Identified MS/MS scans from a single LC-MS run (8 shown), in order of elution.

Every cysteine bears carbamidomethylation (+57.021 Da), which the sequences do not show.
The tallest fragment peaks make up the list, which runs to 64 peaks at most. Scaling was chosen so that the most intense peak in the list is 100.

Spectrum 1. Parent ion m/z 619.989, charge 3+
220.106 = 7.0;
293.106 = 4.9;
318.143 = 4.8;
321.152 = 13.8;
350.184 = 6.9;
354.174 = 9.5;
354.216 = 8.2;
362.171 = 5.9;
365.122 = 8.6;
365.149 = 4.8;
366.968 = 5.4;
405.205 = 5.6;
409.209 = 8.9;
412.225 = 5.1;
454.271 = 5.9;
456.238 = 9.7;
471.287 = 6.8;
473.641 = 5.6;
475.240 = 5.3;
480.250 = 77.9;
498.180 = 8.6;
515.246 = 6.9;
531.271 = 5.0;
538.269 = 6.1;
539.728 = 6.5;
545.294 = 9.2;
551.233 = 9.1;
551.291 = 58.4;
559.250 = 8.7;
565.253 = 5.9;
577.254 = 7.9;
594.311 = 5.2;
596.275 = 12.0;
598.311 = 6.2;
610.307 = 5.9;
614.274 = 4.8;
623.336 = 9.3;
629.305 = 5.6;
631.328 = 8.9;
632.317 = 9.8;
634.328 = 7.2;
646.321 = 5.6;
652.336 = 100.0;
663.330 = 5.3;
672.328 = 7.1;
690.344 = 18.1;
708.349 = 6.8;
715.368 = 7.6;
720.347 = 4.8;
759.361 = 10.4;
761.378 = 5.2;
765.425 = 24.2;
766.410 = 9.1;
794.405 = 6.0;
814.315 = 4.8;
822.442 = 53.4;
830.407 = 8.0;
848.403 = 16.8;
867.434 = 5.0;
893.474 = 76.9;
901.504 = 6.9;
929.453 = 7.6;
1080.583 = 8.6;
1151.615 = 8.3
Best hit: AYATTSIASVAGLTAAAYR 0.90
Elemental formula: C82H132N22O27; Explained intensity: 59%; Bonds covered: 8 of 18; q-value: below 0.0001
What each peak is:
220.106 = 7.0 <?>;
293.106 = 4.9 <?>;
318.143 = 4.8 <?>;
321.152 = 13.8 <y(2)-NH3>;
350.184 = 6.9 <?>;
354.174 = 9.5 <?>;
354.216 = 8.2 <?>;
362.171 = 5.9 <?>;
365.122 = 8.6 <?>;
365.149 = 4.8 <?>;
366.968 = 5.4 <?>;
405.205 = 5.6 <?>;
409.209 = 8.9 <y(3)>;
412.225 = 5.1 <?>;
454.271 = 5.9 <?>;
456.238 = 9.7 <?>;
471.287 = 6.8 <?>;
473.641 = 5.6 <?>;
475.240 = 5.3 <?>;
480.250 = 77.9 <y(4)>;
498.180 = 8.6 <?>;
515.246 = 6.9 <?>;
531.271 = 5.0 <?>;
538.269 = 6.1 <?>;
539.728 = 6.5 <?>;
545.294 = 9.2 <?>;
551.233 = 9.1 <?>;
551.291 = 58.4 <y(5)>;
559.250 = 8.7 <?>;
565.253 = 5.9 <?>;
577.254 = 7.9 <b(6)-H2O>;
594.311 = 5.2 <?>;
596.275 = 12.0 <?>;
598.311 = 6.2 <?>;
610.307 = 5.9 <?>;
614.274 = 4.8 <?>;
623.336 = 9.3 <y(13)-H2O 2+>;
629.305 = 5.6 <?>;
631.328 = 8.9 <?>;
632.317 = 9.8 <?>;
634.328 = 7.2 <y(6)-H2O>;
646.321 = 5.6 <?>;
652.336 = 100.0 <y(6)>;
663.330 = 5.3 <?>;
672.328 = 7.1 <?>;
690.344 = 18.1 <b(7)-H2O>;
708.349 = 6.8 <b(7)>;
715.368 = 7.6 <?>;
720.347 = 4.8 <?>;
759.361 = 10.4 <?>;
761.378 = 5.2 <b(8)-H2O>;
765.425 = 24.2 <y(7)>;
766.410 = 9.1 <?>;
794.405 = 6.0 <?>;
814.315 = 4.8 <?>;
822.442 = 53.4 <y(8)>;
830.407 = 8.0 <?>;
848.403 = 16.8 <b(9)-H2O>;
867.434 = 5.0 <?>;
893.474 = 76.9 <y(9)>;
901.504 = 6.9 <?>;
929.453 = 7.6 <?>;
1080.583 = 8.6 <?>;
1151.615 = 8.3 <?>

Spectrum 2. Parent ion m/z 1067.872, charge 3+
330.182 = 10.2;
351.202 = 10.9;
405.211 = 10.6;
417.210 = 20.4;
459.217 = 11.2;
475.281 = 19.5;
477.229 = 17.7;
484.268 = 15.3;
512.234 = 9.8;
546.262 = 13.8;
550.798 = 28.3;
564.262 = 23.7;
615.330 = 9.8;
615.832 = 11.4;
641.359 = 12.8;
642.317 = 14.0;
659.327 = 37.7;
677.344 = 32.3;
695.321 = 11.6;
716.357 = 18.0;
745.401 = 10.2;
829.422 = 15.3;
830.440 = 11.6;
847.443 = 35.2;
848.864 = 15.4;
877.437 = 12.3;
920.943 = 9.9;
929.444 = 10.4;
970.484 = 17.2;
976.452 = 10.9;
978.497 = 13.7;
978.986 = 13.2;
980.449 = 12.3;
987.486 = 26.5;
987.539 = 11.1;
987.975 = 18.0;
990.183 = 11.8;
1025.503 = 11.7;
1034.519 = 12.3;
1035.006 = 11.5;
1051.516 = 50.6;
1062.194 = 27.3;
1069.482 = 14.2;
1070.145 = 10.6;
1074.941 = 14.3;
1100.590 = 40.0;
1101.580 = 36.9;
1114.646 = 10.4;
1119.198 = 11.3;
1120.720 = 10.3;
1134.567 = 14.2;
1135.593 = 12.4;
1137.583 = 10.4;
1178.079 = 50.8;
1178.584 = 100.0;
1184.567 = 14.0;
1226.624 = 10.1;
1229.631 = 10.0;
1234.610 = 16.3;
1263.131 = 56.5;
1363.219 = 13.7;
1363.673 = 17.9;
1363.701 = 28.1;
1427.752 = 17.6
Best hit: FSLESLGISSLQTSEHGTVQPGETIQSQIK 0.90
Elemental formula: C138H225N37O50; Explained intensity: 61%; Bonds covered: 11 of 29; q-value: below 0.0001
What each peak is:
330.182 = 10.2 <b(3)-H2O>;
351.202 = 10.9 <?>;
405.211 = 10.6 <?>;
417.210 = 20.4 <?>;
459.217 = 11.2 <b(4)-H2O>;
475.281 = 19.5 <y(4)>;
477.229 = 17.7 <b(4)>;
484.268 = 15.3 <?>;
512.234 = 9.8 <?>;
546.262 = 13.8 <b(5)-H2O>;
550.798 = 28.3 <y(10) 2+>;
564.262 = 23.7 <b(5)>;
615.330 = 9.8 <?>;
615.832 = 11.4 <?>;
641.359 = 12.8 <?>;
642.317 = 14.0 <?>;
659.327 = 37.7 <b(6)-H2O>;
677.344 = 32.3 <b(6)>;
695.321 = 11.6 <?>;
716.357 = 18.0 <b(7)-H2O>;
745.401 = 10.2 <?>;
829.422 = 15.3 <?>;
830.440 = 11.6 <?>;
847.443 = 35.2 <b(8)>;
848.864 = 15.4 <?>;
877.437 = 12.3 <?>;
920.943 = 9.9 <?>;
929.444 = 10.4 <b(18)-NH3 2+>;
970.484 = 17.2 <y(18) 2+>;
976.452 = 10.9 <?>;
978.497 = 13.7 <b(19)-H2O 2+>;
978.986 = 13.2 <b(19)-NH3 2+>;
980.449 = 12.3 <?>;
987.486 = 26.5 <b(19) 2+>;
987.539 = 11.1 <?>;
987.975 = 18.0 <?>;
990.183 = 11.8 <?>;
1025.503 = 11.7 <y(19)-H2O 2+>;
1034.519 = 12.3 <y(19) 2+>;
1035.006 = 11.5 <?>;
1051.516 = 50.6 <b(20) 2+>;
1062.194 = 27.3 <parent-NH3 3+>;
1069.482 = 14.2 <?>;
1070.145 = 10.6 <?>;
1074.941 = 14.3 <?>;
1100.590 = 40.0 <y(10)>;
1101.580 = 36.9 <?>;
1114.646 = 10.4 <?>;
1119.198 = 11.3 <?>;
1120.720 = 10.3 <?>;
1134.567 = 14.2 <y(21) 2+>;
1135.593 = 12.4 <?>;
1137.583 = 10.4 <?>;
1178.079 = 50.8 <y(22) 2+>;
1178.584 = 100.0 <y(22) 2+ isotope>;
1184.567 = 14.0 <b(23)-NH3 2+>;
1226.624 = 10.1 <?>;
1229.631 = 10.0 <?>;
1234.610 = 16.3 <b(24)-H2O 2+>;
1263.131 = 56.5 <y(24) 2+>;
1363.219 = 13.7 <?>;
1363.673 = 17.9 <?>;
1363.701 = 28.1 <b(13)>;
1427.752 = 17.6 <?>

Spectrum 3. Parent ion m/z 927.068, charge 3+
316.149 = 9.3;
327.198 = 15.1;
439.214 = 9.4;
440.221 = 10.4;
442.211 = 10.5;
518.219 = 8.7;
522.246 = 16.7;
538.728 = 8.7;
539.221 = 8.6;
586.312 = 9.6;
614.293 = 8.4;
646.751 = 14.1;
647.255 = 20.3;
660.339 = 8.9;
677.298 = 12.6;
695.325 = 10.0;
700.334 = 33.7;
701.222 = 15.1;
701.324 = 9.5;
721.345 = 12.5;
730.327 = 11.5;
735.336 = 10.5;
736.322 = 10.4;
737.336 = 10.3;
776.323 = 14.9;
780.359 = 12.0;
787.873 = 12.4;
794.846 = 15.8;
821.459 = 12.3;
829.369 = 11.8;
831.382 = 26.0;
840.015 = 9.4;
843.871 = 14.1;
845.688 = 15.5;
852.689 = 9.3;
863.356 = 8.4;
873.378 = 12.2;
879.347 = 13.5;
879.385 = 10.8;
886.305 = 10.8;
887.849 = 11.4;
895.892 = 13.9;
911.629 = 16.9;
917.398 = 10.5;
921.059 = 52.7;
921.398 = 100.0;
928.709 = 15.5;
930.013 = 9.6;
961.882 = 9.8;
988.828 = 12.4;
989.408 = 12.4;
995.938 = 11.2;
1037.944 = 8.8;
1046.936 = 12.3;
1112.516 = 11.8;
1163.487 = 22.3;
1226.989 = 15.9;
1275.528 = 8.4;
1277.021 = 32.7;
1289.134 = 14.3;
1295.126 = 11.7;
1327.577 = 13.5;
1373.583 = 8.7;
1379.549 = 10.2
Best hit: QVVETMGLFHDMVSESCESYFQR 0.90
Elemental formula: C119H179N31O40S3; Explained intensity: 42%; Bonds covered: 8 of 22; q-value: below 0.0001
What each peak is:
316.149 = 9.3 <int VSE>;
327.198 = 15.1 <b(3)>;
439.214 = 9.4 <b(4)-NH3>;
440.221 = 10.4 <?>;
442.211 = 10.5 <?>;
518.219 = 8.7 <?>;
522.246 = 16.7 <?>;
538.728 = 8.7 <y(8) 2+>;
539.221 = 8.6 <?>;
586.312 = 9.6 <?>;
614.293 = 8.4 <?>;
646.751 = 14.1 <y(10) 2+>;
647.255 = 20.3 <y(10) 2+ isotope>;
660.339 = 8.9 <?>;
677.298 = 12.6 <?>;
695.325 = 10.0 <?>;
700.334 = 33.7 <y(5)>;
701.222 = 15.1 <?>;
701.324 = 9.5 <?>;
721.345 = 12.5 <?>;
730.327 = 11.5 <?>;
735.336 = 10.5 <b(13)-H2O 2+>;
736.322 = 10.4 <?>;
737.336 = 10.3 <?>;
776.323 = 14.9 <?>;
780.359 = 12.0 <?>;
787.873 = 12.4 <b(14) 2+>;
794.846 = 15.8 <?>;
821.459 = 12.3 <?>;
829.369 = 11.8 <y(6)>;
831.382 = 26.0 <?>;
840.015 = 9.4 <?>;
843.871 = 14.1 <b(15)-NH3 2+>;
845.688 = 15.5 <?>;
852.689 = 9.3 <?>;
863.356 = 8.4 <?>;
873.378 = 12.2 <?>;
879.347 = 13.5 <y(14)-NH3 2+>;
879.385 = 10.8 <?>;
886.305 = 10.8 <?>;
887.849 = 11.4 <y(14) 2+>;
895.892 = 13.9 <b(16) 2+>;
911.629 = 16.9 <?>;
917.398 = 10.5 <?>;
921.059 = 52.7 <parent-H2O 3+>;
921.398 = 100.0 <parent-NH3 3+>;
928.709 = 15.5 <?>;
930.013 = 9.6 <?>;
961.882 = 9.8 <?>;
988.828 = 12.4 <?>;
989.408 = 12.4 <y(7)>;
995.938 = 11.2 <?>;
1037.944 = 8.8 <y(17)-NH3 2+>;
1046.936 = 12.3 <?>;
1112.516 = 11.8 <?>;
1163.487 = 22.3 <?>;
1226.989 = 15.9 <y(20) 2+>;
1275.528 = 8.4 <?>;
1277.021 = 32.7 <?>;
1289.134 = 14.3 <?>;
1295.126 = 11.7 <?>;
1327.577 = 13.5 <?>;
1373.583 = 8.7 <y(11)-H2O>;
1379.549 = 10.2 <?>

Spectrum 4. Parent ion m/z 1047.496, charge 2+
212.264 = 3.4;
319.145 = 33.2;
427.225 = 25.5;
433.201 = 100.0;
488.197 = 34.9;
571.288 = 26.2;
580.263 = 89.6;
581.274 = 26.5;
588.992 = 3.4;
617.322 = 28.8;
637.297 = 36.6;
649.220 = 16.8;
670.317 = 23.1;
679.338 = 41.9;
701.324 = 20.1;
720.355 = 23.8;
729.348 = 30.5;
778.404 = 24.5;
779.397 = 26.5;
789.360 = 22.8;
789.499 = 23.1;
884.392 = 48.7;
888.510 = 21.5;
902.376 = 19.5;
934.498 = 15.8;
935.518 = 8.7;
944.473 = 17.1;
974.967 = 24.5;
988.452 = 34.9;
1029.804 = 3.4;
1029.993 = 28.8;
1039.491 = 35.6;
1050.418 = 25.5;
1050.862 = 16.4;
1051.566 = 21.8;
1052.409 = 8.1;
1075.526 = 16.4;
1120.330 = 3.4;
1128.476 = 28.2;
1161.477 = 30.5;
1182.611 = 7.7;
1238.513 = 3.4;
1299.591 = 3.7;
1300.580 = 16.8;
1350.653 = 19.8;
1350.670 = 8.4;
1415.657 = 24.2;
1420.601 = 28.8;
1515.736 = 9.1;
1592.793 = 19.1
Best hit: GMSLNLESDNVGVVVFGNDK 0.90
Elemental formula: C89H144N24O32S; Explained intensity: 26%; Bonds covered: 5 of 19; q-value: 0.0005
What each peak is:
212.264 = 3.4 <?>;
319.145 = 33.2 <?>;
427.225 = 25.5 <?>;
433.201 = 100.0 <y(4)>;
488.197 = 34.9 <?>;
571.288 = 26.2 <?>;
580.263 = 89.6 <y(5)>;
581.274 = 26.5 <?>;
588.992 = 3.4 <?>;
617.322 = 28.8 <?>;
637.297 = 36.6 <?>;
649.220 = 16.8 <?>;
670.317 = 23.1 <?>;
679.338 = 41.9 <y(6)>;
701.324 = 20.1 <?>;
720.355 = 23.8 <?>;
729.348 = 30.5 <?>;
778.404 = 24.5 <y(7)>;
779.397 = 26.5 <?>;
789.360 = 22.8 <?>;
789.499 = 23.1 <?>;
884.392 = 48.7 <?>;
888.510 = 21.5 <?>;
902.376 = 19.5 <?>;
934.498 = 15.8 <y(9)>;
935.518 = 8.7 <?>;
944.473 = 17.1 <y(18)-H2O 2+>;
974.967 = 24.5 <?>;
988.452 = 34.9 <?>;
1029.804 = 3.4 <?>;
1029.993 = 28.8 <?>;
1039.491 = 35.6 <?>;
1050.418 = 25.5 <?>;
1050.862 = 16.4 <?>;
1051.566 = 21.8 <?>;
1052.409 = 8.1 <?>;
1075.526 = 16.4 <?>;
1120.330 = 3.4 <?>;
1128.476 = 28.2 <?>;
1161.477 = 30.5 <?>;
1182.611 = 7.7 <?>;
1238.513 = 3.4 <?>;
1299.591 = 3.7 <b(13)-NH3>;
1300.580 = 16.8 <?>;
1350.653 = 19.8 <?>;
1350.670 = 8.4 <?>;
1415.657 = 24.2 <b(14)>;
1420.601 = 28.8 <?>;
1515.736 = 9.1 <?>;
1592.793 = 19.1 <?>

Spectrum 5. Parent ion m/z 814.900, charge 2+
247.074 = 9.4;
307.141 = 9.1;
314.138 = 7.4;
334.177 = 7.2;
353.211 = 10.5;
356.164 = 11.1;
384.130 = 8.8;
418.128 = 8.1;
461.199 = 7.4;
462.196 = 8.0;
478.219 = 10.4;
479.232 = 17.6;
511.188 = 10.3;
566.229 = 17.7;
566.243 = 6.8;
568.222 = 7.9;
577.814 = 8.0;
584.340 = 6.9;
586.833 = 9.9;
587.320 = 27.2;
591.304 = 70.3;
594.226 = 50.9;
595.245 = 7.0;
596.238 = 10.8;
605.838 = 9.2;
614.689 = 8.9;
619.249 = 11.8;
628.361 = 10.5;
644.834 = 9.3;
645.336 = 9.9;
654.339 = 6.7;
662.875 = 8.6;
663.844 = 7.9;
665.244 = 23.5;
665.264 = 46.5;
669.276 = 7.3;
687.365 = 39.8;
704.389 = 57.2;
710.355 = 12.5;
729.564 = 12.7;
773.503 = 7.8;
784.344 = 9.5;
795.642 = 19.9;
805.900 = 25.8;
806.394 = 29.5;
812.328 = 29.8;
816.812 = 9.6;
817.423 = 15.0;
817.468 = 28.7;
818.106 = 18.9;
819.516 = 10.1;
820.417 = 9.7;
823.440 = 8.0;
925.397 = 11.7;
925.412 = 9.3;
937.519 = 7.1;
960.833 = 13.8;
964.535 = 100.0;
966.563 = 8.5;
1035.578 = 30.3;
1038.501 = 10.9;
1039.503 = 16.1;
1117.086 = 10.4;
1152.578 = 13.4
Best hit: [Gln->pyro-Glu]-QVMDHAFLLLSSER 0.99
Elemental formula: C72H113N19O22S; Explained intensity: 54%; Bonds covered: 6 of 13; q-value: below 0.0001
What each peak is:
247.074 = 9.4 <int MD>;
307.141 = 9.1 <?>;
314.138 = 7.4 <?>;
334.177 = 7.2 <?>;
353.211 = 10.5 <?>;
356.164 = 11.1 <?>;
384.130 = 8.8 <int MDH>;
418.128 = 8.1 <?>;
461.199 = 7.4 <y(4)-NH3>;
462.196 = 8.0 <?>;
478.219 = 10.4 <y(4)>;
479.232 = 17.6 <?>;
511.188 = 10.3 <?>;
566.229 = 17.7 <a(5)>;
566.243 = 6.8 <?>;
568.222 = 7.9 <?>;
577.814 = 8.0 <y(10)-H2O 2+>;
584.340 = 6.9 <?>;
586.833 = 9.9 <?>;
587.320 = 27.2 <?>;
591.304 = 70.3 <y(5)>;
594.226 = 50.9 <b(5)>;
595.245 = 7.0 <?>;
596.238 = 10.8 <?>;
605.838 = 9.2 <?>;
614.689 = 8.9 <?>;
619.249 = 11.8 <?>;
628.361 = 10.5 <?>;
644.834 = 9.3 <?>;
645.336 = 9.9 <?>;
654.339 = 6.7 <?>;
662.875 = 8.6 <?>;
663.844 = 7.9 <?>;
665.244 = 23.5 <?>;
665.264 = 46.5 <b(6)>;
669.276 = 7.3 <?>;
687.365 = 39.8 <y(6)-NH3>;
704.389 = 57.2 <y(6)>;
710.355 = 12.5 <?>;
729.564 = 12.7 <?>;
773.503 = 7.8 <?>;
784.344 = 9.5 <?>;
795.642 = 19.9 <?>;
805.900 = 25.8 <parent-H2O 2+>;
806.394 = 29.5 <parent-NH3 2+>;
812.328 = 29.8 <b(7)>;
816.812 = 9.6 <?>;
817.423 = 15.0 <?>;
817.468 = 28.7 <y(7)>;
818.106 = 18.9 <?>;
819.516 = 10.1 <?>;
820.417 = 9.7 <?>;
823.440 = 8.0 <?>;
925.397 = 11.7 <?>;
925.412 = 9.3 <b(8)>;
937.519 = 7.1 <?>;
960.833 = 13.8 <?>;
964.535 = 100.0 <y(8)>;
966.563 = 8.5 <?>;
1035.578 = 30.3 <y(9)>;
1038.501 = 10.9 <b(9)>;
1039.503 = 16.1 <?>;
1117.086 = 10.4 <?>;
1152.578 = 13.4 <?>

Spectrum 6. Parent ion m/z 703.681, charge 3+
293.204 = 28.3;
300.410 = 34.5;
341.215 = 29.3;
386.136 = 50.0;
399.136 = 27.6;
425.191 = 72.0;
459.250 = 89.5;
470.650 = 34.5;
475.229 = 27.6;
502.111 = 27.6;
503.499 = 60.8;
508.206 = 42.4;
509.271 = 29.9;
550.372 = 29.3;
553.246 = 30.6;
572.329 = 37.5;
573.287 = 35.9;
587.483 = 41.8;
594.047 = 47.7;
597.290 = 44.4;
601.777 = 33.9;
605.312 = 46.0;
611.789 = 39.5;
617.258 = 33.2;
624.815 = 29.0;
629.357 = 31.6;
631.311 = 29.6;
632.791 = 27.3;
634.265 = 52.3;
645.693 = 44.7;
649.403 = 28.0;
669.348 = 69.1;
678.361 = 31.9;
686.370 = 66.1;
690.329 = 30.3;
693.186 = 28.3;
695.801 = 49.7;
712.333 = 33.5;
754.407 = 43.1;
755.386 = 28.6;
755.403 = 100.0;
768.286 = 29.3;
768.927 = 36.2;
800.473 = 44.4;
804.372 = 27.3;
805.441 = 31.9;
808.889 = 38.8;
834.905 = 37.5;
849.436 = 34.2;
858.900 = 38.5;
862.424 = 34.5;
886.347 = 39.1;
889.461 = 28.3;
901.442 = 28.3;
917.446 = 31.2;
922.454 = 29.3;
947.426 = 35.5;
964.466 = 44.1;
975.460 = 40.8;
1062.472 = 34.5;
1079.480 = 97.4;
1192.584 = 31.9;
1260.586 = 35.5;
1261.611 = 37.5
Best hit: IANVLQDYLDDYNLTNPK 0.90
Elemental formula: C94H145N23O32; Explained intensity: 28%; Bonds covered: 8 of 17; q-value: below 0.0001
What each peak is:
293.204 = 28.3 <?>;
300.410 = 34.5 <?>;
341.215 = 29.3 <int VLQ>;
386.136 = 50.0 <?>;
399.136 = 27.6 <?>;
425.191 = 72.0 <?>;
459.250 = 89.5 <y(4)>;
470.650 = 34.5 <?>;
475.229 = 27.6 <?>;
502.111 = 27.6 <?>;
503.499 = 60.8 <?>;
508.206 = 42.4 <?>;
509.271 = 29.9 <?>;
550.372 = 29.3 <?>;
553.246 = 30.6 <?>;
572.329 = 37.5 <y(5)>;
573.287 = 35.9 <?>;
587.483 = 41.8 <?>;
594.047 = 47.7 <?>;
597.290 = 44.4 <?>;
601.777 = 33.9 <?>;
605.312 = 46.0 <?>;
611.789 = 39.5 <?>;
617.258 = 33.2 <?>;
624.815 = 29.0 <?>;
629.357 = 31.6 <?>;
631.311 = 29.6 <?>;
632.791 = 27.3 <?>;
634.265 = 52.3 <?>;
645.693 = 44.7 <?>;
649.403 = 28.0 <?>;
669.348 = 69.1 <y(6)-NH3>;
678.361 = 31.9 <?>;
686.370 = 66.1 <y(6)>;
690.329 = 30.3 <?>;
693.186 = 28.3 <?>;
695.801 = 49.7 <?>;
712.333 = 33.5 <?>;
754.407 = 43.1 <b(7)>;
755.386 = 28.6 <?>;
755.403 = 100.0 <?>;
768.286 = 29.3 <?>;
768.927 = 36.2 <?>;
800.473 = 44.4 <?>;
804.372 = 27.3 <?>;
805.441 = 31.9 <?>;
808.889 = 38.8 <?>;
834.905 = 37.5 <?>;
849.436 = 34.2 <y(7)>;
858.900 = 38.5 <?>;
862.424 = 34.5 <?>;
886.347 = 39.1 <?>;
889.461 = 28.3 <a(8)>;
901.442 = 28.3 <?>;
917.446 = 31.2 <b(8)>;
922.454 = 29.3 <?>;
947.426 = 35.5 <y(8)-NH3>;
964.466 = 44.1 <y(8)>;
975.460 = 40.8 <?>;
1062.472 = 34.5 <y(9)-NH3>;
1079.480 = 97.4 <y(9)>;
1192.584 = 31.9 <y(10)>;
1260.586 = 35.5 <b(11)>;
1261.611 = 37.5 <?>

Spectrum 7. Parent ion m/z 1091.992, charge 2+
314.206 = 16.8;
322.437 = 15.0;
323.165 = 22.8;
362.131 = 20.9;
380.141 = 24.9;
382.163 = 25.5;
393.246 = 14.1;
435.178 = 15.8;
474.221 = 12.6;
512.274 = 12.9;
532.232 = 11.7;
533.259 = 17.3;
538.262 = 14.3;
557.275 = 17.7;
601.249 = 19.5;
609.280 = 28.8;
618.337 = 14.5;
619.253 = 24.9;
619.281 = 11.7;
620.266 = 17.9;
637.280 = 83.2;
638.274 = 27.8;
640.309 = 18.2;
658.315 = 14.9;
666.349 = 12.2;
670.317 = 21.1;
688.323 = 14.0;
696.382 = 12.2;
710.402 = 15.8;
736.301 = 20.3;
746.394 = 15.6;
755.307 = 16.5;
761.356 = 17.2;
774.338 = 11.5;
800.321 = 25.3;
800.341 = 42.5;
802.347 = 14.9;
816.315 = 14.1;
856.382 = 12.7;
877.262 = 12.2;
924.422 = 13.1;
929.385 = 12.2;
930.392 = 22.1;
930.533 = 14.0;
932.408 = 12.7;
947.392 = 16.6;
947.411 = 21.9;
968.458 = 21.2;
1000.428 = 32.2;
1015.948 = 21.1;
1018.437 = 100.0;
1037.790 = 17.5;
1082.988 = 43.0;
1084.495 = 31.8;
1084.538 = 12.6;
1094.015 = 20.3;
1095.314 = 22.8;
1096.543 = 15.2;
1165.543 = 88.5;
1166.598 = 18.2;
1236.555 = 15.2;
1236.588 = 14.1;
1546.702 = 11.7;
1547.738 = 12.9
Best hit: YSESGIYFAPMADSLQEFK 0.90
Elemental formula: C100H143N21O32S; Explained intensity: 40%; Bonds covered: 5 of 18; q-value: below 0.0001
What each peak is:
314.206 = 16.8 <?>;
322.437 = 15.0 <?>;
323.165 = 22.8 <?>;
362.131 = 20.9 <b(3)-H2O>;
380.141 = 24.9 <b(3)>;
382.163 = 25.5 <?>;
393.246 = 14.1 <?>;
435.178 = 15.8 <?>;
474.221 = 12.6 <?>;
512.274 = 12.9 <?>;
532.232 = 11.7 <?>;
533.259 = 17.3 <y(4)-H2O>;
538.262 = 14.3 <?>;
557.275 = 17.7 <?>;
601.249 = 19.5 <?>;
609.280 = 28.8 <a(6)>;
618.337 = 14.5 <?>;
619.253 = 24.9 <?>;
619.281 = 11.7 <b(6)-H2O>;
620.266 = 17.9 <?>;
637.280 = 83.2 <b(6)>;
638.274 = 27.8 <?>;
640.309 = 18.2 <?>;
658.315 = 14.9 <?>;
666.349 = 12.2 <?>;
670.317 = 21.1 <?>;
688.323 = 14.0 <?>;
696.382 = 12.2 <?>;
710.402 = 15.8 <?>;
736.301 = 20.3 <?>;
746.394 = 15.6 <?>;
755.307 = 16.5 <?>;
761.356 = 17.2 <?>;
774.338 = 11.5 <?>;
800.321 = 25.3 <?>;
800.341 = 42.5 <b(7)>;
802.347 = 14.9 <?>;
816.315 = 14.1 <?>;
856.382 = 12.7 <?>;
877.262 = 12.2 <?>;
924.422 = 13.1 <?>;
929.385 = 12.2 <b(8)-H2O>;
930.392 = 22.1 <?>;
930.533 = 14.0 <?>;
932.408 = 12.7 <?>;
947.392 = 16.6 <?>;
947.411 = 21.9 <b(8)>;
968.458 = 21.2 <?>;
1000.428 = 32.2 <b(9)-H2O>;
1015.948 = 21.1 <?>;
1018.437 = 100.0 <b(9)>;
1037.790 = 17.5 <?>;
1082.988 = 43.0 <parent-H2O 2+>;
1084.495 = 31.8 <?>;
1084.538 = 12.6 <?>;
1094.015 = 20.3 <?>;
1095.314 = 22.8 <?>;
1096.543 = 15.2 <?>;
1165.543 = 88.5 <y(10)>;
1166.598 = 18.2 <?>;
1236.555 = 15.2 <?>;
1236.588 = 14.1 <y(11)>;
1546.702 = 11.7 <y(13)>;
1547.738 = 12.9 <?>

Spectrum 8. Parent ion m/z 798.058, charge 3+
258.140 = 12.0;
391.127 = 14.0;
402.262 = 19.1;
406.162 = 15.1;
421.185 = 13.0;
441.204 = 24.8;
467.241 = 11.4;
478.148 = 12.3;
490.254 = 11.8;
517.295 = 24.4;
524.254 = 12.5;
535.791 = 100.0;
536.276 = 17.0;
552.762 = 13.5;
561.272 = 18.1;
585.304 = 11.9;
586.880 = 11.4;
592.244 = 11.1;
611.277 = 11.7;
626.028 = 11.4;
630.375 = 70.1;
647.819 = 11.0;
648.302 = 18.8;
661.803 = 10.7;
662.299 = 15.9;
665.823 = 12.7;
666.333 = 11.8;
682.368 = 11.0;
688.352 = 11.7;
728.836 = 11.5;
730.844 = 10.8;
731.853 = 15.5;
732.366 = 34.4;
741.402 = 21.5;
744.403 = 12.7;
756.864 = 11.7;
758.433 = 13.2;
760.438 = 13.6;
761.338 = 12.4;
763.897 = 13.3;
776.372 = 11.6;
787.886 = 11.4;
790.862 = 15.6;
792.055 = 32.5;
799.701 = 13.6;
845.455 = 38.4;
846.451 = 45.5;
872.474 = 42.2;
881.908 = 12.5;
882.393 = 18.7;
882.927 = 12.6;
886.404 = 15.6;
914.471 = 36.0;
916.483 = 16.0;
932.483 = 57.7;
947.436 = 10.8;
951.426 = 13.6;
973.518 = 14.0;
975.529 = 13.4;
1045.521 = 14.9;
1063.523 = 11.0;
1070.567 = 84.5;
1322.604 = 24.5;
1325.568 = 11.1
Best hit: TPLICFLSMGSDPTNQIDALAK 0.98
Elemental formula: C104H170N26O34S2; Explained intensity: 56%; Bonds covered: 12 of 21; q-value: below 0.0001
What each peak is:
258.140 = 12.0 <?>;
391.127 = 14.0 <int MGSD>;
402.262 = 19.1 <y(4)>;
406.162 = 15.1 <?>;
421.185 = 13.0 <int ICF>;
441.204 = 24.8 <int PTNQ>;
467.241 = 11.4 <?>;
478.148 = 12.3 <?>;
490.254 = 11.8 <?>;
517.295 = 24.4 <y(5)>;
524.254 = 12.5 <?>;
535.791 = 100.0 <y(10) 2+>;
536.276 = 17.0 <?>;
552.762 = 13.5 <?>;
561.272 = 18.1 <?>;
585.304 = 11.9 <b(5)>;
586.880 = 11.4 <?>;
592.244 = 11.1 <?>;
611.277 = 11.7 <?>;
626.028 = 11.4 <?>;
630.375 = 70.1 <y(6)>;
647.819 = 11.0 <?>;
648.302 = 18.8 <?>;
661.803 = 10.7 <?>;
662.299 = 15.9 <?>;
665.823 = 12.7 <?>;
666.333 = 11.8 <?>;
682.368 = 11.0 <?>;
688.352 = 11.7 <?>;
728.836 = 11.5 <?>;
730.844 = 10.8 <y(14) 2+>;
731.853 = 15.5 <?>;
732.366 = 34.4 <b(6)>;
741.402 = 21.5 <y(7)-NH3>;
744.403 = 12.7 <int PLICFL>;
756.864 = 11.7 <?>;
758.433 = 13.2 <y(7)>;
760.438 = 13.6 <?>;
761.338 = 12.4 <?>;
763.897 = 13.3 <?>;
776.372 = 11.6 <?>;
787.886 = 11.4 <?>;
790.862 = 15.6 <?>;
792.055 = 32.5 <parent-H2O 3+>;
799.701 = 13.6 <?>;
845.455 = 38.4 <b(7)>;
846.451 = 45.5 <?>;
872.474 = 42.2 <y(8)>;
881.908 = 12.5 <?>;
882.393 = 18.7 <?>;
882.927 = 12.6 <?>;
886.404 = 15.6 <?>;
914.471 = 36.0 <b(8)-H2O>;
916.483 = 16.0 <?>;
932.483 = 57.7 <b(8)>;
947.436 = 10.8 <?>;
951.426 = 13.6 <?>;
973.518 = 14.0 <y(9)>;
975.529 = 13.4 <?>;
1045.521 = 14.9 <b(9)-H2O>;
1063.523 = 11.0 <b(9)>;
1070.567 = 84.5 <y(10)>;
1322.604 = 24.5 <b(12)>;
1325.568 = 11.1 <?>

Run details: Proteins were digested with trypsin. Recorded on timsTOF Pro.